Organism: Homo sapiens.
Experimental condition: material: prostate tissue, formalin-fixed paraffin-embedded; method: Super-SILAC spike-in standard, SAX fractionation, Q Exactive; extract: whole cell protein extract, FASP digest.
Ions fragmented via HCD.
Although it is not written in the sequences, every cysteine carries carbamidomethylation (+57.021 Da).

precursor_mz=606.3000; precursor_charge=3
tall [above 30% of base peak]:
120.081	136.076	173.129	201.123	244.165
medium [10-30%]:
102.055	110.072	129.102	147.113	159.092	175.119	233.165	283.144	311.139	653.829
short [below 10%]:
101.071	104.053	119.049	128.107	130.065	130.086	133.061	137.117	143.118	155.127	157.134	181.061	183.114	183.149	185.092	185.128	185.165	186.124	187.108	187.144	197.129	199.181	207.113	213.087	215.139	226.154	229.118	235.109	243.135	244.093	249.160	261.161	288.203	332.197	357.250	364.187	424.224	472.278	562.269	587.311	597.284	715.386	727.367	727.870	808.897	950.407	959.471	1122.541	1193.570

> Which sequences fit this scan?
SLYFLAYEDKN[+0.9840]DIPK
ID confidence: 0.90
Alternative assignments: none

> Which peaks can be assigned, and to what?
imm(E)	102.055
imm(F)	120.081
y1-H2O	129.102
y1-NH3	130.086
imm(Y)	136.076
y1	147.113
int(LA-CO)	157.134
a2	173.129
b2-H2O	183.114
int(LA)	185.128
b2	201.123
int(AY-CO)	207.113
y2-H2O	226.154
int(DI)	229.118
int(FL-CO)	233.165
int(AY)	235.109
y2	244.165
int(FL)	261.161
int(YF-CO)	283.144
int(YF)	311.139
int(FLA)	332.197
y3	357.250
b3	364.187
int(LYF)	424.224
y4	472.278
y10^2	597.284
y11^2	653.829
y12^2	727.367
y12^2 iso1	727.870
y13^2	808.897
y8	959.471
y9	1122.541
y10	1193.570

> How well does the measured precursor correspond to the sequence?
Expected m/z 606.3050; deviation -8.2 ppm.

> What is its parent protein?
Lactoylglutathione lyase (GLO1, Q04760), residues 69 to 83.

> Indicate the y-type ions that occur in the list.
y1, y2, y3, y4, y8, y9, y10, y11, y12 and y13.

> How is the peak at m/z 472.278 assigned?
The peak at m/z 472.278 is assigned to y4, which represents the last 4 residues (DIPK), charge 1+.